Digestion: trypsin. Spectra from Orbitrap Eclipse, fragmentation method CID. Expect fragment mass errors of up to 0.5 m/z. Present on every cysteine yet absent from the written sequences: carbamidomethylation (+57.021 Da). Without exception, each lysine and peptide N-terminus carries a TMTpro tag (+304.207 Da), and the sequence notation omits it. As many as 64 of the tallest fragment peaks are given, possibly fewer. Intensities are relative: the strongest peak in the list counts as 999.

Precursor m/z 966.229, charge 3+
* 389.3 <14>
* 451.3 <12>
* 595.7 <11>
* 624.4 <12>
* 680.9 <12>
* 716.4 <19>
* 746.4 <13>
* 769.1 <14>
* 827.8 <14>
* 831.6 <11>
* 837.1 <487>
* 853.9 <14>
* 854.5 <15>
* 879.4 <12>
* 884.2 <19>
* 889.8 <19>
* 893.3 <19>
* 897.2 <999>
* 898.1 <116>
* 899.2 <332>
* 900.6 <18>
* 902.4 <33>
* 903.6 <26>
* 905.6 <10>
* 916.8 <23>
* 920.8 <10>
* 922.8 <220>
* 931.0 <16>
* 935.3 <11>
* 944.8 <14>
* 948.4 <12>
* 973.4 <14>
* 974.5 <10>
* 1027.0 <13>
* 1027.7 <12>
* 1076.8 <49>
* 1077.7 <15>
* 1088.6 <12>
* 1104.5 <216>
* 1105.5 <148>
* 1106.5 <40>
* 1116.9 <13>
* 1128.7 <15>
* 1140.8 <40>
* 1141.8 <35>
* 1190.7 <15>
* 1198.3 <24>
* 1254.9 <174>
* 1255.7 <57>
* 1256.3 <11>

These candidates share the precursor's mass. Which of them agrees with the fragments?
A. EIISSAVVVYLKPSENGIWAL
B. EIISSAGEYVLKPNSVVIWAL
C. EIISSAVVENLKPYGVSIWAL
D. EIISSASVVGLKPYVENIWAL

Answer: D
Looking at matched b and y ions, we get 6 for A, 6 for B, 7 for C and 13 for D.

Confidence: very strong, 99%
Peak annotations: y9 = 1104.5; b12++ = 897.2; b15++ = 1076.8; b17++ = 1198.3; b18++ = 1254.9; y9 M+1 = 1105.5